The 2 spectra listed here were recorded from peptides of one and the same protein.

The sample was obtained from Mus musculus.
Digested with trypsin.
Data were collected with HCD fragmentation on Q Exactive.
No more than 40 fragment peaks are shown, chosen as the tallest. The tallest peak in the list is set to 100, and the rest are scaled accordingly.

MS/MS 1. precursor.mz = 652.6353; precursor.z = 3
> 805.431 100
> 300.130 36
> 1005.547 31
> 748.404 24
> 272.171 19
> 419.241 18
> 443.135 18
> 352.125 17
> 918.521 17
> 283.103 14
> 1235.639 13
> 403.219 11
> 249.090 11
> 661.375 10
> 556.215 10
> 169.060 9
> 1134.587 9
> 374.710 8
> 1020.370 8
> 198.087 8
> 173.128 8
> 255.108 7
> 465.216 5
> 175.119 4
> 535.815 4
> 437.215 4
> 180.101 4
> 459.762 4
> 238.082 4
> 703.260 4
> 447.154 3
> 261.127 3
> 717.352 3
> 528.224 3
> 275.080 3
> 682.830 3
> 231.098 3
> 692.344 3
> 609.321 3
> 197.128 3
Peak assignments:
y1 175.119
y2 272.171
y3 419.241
y4 661.375
y5 748.404
y5 2+ 374.710
y6 805.431
y6 2+ 403.219
y7 918.521
y7 2+ 459.762
y8 1005.547
y9 1134.587
y10 1235.639
y10-H2O 2+ 609.321
y11-H2O 2+ 682.830
b2-H2O 169.060
b4-H2O 283.103
b5-H2O 443.135
b6-H2O 556.215
b7-H2O 703.260
b10-H2O 1020.370
TE internal 231.098
M[+15.9949]T internal 249.090
IM[+15.9949] internal 261.127
GGC[+57.0215] internal 275.080
First choice: EGGGC[+57.0215]IM[+15.9949]TESIGSK[+114.0429]FPR (confidence 0.99)

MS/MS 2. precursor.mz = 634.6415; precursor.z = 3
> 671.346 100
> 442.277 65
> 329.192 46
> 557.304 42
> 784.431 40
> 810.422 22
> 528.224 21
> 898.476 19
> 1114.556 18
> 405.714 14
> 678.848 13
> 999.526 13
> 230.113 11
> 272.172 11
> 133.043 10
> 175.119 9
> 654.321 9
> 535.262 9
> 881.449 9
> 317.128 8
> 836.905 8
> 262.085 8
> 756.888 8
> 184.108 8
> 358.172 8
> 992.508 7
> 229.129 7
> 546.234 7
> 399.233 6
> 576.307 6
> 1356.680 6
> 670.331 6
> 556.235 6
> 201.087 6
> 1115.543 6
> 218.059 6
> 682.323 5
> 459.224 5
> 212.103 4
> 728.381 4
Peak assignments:
y1 175.119
y2 272.172
y3 329.192
y4 442.277
y5 557.304
y6 671.346
y7 784.431
y8 898.476
y9 999.526
y10 1114.556
y11 1356.680
y11 2+ 678.848
y12 2+ 728.381
y13 2+ 756.888
y14 2+ 836.905
b3 230.113
b6 546.234
y6-NH3 654.321
y8-NH3 881.449
y11-NH3 2+ 670.331
b3-H2O 212.103
b6-H2O 528.224
C[+57.0215]G internal 218.059
TC[+57.0215] internal 262.085
C[+57.0215]GV internal 317.128
K[+114.0429]D internal 358.172
GVK[+114.0429] internal 399.233
imm(C(cam)) 133.043
First choice: AGTC[+57.0215]GVK[+114.0429]DTNLNDLGPR (confidence 0.99)

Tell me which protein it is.
Disintegrin and metalloproteinase domain-containing protein 8 (Adam8, Q05910).

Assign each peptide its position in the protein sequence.
AGTCGVKDTNLNDLGPR (161-177), EGGGCIMTESIGSKFPR (353-369).

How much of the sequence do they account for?
4%, that is 34 of 826 residues.